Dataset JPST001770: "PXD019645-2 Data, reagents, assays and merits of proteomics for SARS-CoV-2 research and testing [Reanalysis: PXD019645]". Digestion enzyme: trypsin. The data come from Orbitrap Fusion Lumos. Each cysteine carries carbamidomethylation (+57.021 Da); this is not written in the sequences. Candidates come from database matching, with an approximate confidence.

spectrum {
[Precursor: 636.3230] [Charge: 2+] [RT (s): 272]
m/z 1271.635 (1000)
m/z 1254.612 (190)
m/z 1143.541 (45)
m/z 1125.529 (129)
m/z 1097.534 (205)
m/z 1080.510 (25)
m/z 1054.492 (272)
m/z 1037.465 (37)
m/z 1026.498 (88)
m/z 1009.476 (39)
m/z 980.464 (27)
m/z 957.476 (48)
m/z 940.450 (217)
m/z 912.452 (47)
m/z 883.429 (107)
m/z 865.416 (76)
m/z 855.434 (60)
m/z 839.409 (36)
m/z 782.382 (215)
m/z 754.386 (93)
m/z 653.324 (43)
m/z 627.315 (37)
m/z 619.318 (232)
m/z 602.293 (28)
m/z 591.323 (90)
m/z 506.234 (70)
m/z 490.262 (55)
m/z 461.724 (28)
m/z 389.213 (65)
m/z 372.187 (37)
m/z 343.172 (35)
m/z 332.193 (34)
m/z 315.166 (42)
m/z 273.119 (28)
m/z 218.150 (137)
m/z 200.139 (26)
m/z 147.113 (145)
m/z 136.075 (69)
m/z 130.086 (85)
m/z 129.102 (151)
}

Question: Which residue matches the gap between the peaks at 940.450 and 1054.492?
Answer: That is a gap of 114.042, so it matches asparagine (N) (residue mass 114.043).

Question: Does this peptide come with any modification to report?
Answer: No, there is none to report.

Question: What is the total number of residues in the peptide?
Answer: 11 residues.

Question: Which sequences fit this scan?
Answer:
  RGEYIYTGNAK, probability 99%

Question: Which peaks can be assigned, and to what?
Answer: 129.10: y1-H2O, 130.09: y1-NH3, 136.08: Y immonium, 147.11: y1, 200.14: y2-H2O, 218.15: y2, 273.12: internal TGN, 315.17: y3-NH3, 332.19: y3, 343.17: b3, 372.19: y4-NH3, 389.21: y4, 461.72: b8-H2O²⁺, 490.26: y5, 506.23: b4, 591.32: a5, 602.29: b5-NH3, 619.32: b5, 627.32: parent-H2O²⁺, 653.32: y6, 754.39: a6, 782.38: b6, 855.43: a7, 865.42: b7-H2O, 883.43: b7, 912.45: y8-NH3, 940.45: b8, 1026.50: a9, 1037.47: b9-NH3, 1054.49: b9, 1097.53: y10-H2O, 1125.53: b10, 1271.64: parent

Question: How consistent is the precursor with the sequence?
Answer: The calculated m/z equals 636.3226; accordingly, the error equals +0.7 ppm.

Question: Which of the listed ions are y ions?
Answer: y1, y2, y3, y4, y5 and y6.